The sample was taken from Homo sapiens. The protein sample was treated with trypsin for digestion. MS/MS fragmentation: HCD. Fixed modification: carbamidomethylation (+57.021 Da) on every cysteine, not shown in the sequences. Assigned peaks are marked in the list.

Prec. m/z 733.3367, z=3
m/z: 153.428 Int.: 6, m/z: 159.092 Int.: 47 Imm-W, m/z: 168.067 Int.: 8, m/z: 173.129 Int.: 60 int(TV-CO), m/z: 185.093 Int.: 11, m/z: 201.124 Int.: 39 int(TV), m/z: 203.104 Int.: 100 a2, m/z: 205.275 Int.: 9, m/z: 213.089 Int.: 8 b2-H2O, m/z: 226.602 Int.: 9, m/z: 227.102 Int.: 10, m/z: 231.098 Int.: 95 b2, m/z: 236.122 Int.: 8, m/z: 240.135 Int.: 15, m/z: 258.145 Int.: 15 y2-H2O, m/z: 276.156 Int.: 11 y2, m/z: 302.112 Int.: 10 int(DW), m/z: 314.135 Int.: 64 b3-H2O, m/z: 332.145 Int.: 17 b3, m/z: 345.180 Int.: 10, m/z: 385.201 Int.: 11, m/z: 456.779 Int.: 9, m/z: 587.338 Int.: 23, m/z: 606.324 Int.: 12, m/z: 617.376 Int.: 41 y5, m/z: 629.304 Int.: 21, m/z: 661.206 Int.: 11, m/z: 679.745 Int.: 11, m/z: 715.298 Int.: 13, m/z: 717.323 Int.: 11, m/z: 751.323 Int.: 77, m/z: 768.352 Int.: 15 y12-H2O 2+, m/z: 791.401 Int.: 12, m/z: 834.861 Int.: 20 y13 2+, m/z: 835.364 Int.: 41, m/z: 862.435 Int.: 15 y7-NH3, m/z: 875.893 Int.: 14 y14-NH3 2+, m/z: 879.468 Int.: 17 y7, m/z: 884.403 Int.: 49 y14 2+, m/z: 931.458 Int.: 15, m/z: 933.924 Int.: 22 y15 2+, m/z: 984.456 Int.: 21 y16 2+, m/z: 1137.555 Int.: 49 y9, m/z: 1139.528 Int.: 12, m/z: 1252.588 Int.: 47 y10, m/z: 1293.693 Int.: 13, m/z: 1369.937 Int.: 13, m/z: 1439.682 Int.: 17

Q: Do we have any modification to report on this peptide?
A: No, there is none to report.

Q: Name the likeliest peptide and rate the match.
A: TETVVDDWDEEFDRGKEK (99%)

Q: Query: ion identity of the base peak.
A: The ion observed at m/z 203.104 is a2. It represents the first 2 residues (TE), charge 1+, minus CO.